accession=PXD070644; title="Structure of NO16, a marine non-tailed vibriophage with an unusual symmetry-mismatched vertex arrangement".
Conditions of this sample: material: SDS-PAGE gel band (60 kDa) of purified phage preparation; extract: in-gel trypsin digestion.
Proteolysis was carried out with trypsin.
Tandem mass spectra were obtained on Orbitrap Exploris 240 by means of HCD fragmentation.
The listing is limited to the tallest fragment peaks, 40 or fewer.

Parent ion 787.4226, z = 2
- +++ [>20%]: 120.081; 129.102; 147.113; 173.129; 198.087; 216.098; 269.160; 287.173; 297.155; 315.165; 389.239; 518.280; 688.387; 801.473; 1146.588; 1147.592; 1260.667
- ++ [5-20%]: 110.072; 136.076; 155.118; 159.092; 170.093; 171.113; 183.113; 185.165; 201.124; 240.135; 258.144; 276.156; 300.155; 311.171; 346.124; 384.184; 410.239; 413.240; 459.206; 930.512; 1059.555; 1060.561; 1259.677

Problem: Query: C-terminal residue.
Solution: K = lysine.

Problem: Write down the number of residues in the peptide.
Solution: It has 15 residues.

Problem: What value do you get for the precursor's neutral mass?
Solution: The calculation (m/z − 1.00728) × 2 returns 1572.831 Da.

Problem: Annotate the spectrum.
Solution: 147.113 [y1+], 276.156 [y2+], 389.239 [y3+], 518.280 [y4+], 688.387 [y6+], 801.473 [y7+], 930.512 [y8+], 1059.555 [y9+], 1146.588 [y10+], 1259.677 [y11+], 216.098 [b3+], 315.165 [b4+], 129.102 [y1-H2O+], 258.144 [y2-H2O+], 198.087 [b3-H2O+], 297.155 [b4-H2O+], 410.239 [b5-H2O+], 287.173 [a4+], 171.113 [internal IG], 173.129 [internal TV-CO], 183.113 [internal TV-H2O], 201.124 [internal TV], 300.155 [internal EIG], 346.124 [internal SEE], 413.240 [internal EIGL], 459.206 [internal ISEE], 1060.561 [y9+ isotope], 1147.592 [y10+ isotope]

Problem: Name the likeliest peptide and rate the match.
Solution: GGTVISEEIGLELEK
Confidence: 99%

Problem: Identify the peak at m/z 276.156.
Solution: That peak, m/z 276.156, is y2+: the last 2 residues (EK), charge 1+.

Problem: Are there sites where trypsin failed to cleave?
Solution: It has none.

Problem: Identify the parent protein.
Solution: Chaperonin GroEL (groL, A0ABD4KMS5, Vibrio anguillarum), residues 297 to 311; the same sequence is also encoded elsewhere (other genes: 1).

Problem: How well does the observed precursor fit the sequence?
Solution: The theoretical m/z is 787.4196, which gives an error of +3.8 ppm.